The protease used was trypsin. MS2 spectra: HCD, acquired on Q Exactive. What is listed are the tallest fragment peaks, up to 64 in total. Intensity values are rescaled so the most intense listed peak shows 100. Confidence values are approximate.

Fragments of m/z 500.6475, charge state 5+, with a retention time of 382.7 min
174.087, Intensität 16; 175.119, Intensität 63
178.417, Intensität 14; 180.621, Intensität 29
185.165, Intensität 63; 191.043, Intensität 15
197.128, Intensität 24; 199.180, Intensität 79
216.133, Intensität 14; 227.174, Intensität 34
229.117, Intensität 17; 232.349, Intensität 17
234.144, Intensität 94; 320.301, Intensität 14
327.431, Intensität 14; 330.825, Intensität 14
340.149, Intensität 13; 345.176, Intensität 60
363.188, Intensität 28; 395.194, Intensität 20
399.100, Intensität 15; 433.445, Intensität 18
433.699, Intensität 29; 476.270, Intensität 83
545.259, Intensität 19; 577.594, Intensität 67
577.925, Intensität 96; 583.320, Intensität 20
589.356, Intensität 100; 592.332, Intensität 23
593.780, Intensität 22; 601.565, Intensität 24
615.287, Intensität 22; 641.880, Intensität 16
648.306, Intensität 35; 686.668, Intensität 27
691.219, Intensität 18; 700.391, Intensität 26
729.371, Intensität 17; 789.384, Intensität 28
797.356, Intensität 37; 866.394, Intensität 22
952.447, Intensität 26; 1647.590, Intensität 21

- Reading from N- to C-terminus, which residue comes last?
  R, that is, arginine.

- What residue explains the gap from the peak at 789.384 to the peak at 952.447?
  Gap: 163.063 | Match: tyrosine (Y) | Residue mass: 163.063

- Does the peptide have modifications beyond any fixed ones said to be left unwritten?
  No, nothing to report.

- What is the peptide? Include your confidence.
  NSELLVIHFEMPHYGQEDGKR
How sure: 0.99
Runners-up: none found

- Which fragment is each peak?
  [(174.087, "a2"), (175.119, "y1"), (180.621, "y3^2"), (395.194, "y7^2"), (545.259, "y9^2"), (577.594, "y14^3"), (577.925, "y14^3 M+1"), (593.780, "y10^2"), (615.287, "y15^3"), (648.306, "y16^3"), (789.384, "y7"), (797.356, "y13^2"), (952.447, "y8")]

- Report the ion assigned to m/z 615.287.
  That's y15^3 at m/z 615.287, in other words the last 15 residues (IHFEMPHYGQEDGKR), charge 3+.